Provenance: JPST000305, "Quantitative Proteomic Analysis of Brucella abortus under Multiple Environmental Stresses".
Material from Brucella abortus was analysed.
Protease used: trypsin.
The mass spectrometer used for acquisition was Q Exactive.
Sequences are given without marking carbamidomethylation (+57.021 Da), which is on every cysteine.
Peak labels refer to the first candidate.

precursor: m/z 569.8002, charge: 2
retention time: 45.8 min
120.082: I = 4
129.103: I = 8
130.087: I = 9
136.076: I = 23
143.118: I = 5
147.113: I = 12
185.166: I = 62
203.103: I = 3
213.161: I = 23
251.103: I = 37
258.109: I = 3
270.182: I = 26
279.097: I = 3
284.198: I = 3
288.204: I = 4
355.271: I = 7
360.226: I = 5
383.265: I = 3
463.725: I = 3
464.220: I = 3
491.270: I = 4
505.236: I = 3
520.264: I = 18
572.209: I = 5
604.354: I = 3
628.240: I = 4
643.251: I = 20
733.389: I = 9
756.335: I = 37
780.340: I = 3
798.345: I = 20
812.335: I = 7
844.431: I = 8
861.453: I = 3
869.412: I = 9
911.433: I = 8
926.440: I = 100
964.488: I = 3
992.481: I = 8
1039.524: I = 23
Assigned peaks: 147.113 y1 +K, 572.209 y5, 643.251 y6 +A, 756.335 y7 +L, 869.412 y8 +I, 926.440 y9 +G, 463.725 y9^2, 1039.524 y10 +L, 520.264 y10^2, 213.161 b2 +VL, 270.182 b3 +G, 383.265 b4 +I, 992.481 b10, 129.103 y1-18, 130.087 y1-17, 185.166 a2, 355.271 a4, 964.488 a10, 284.198 internal LGI
Peptide matches:
  VLGILAGCGEK with a sodium ion in place of a proton (+21.982 Da); the site is not settled [0.90]
From protein: Beta-ketoacyl synthase (BruAb1_0865, Q57DQ3) | Taxon: Brucella abortus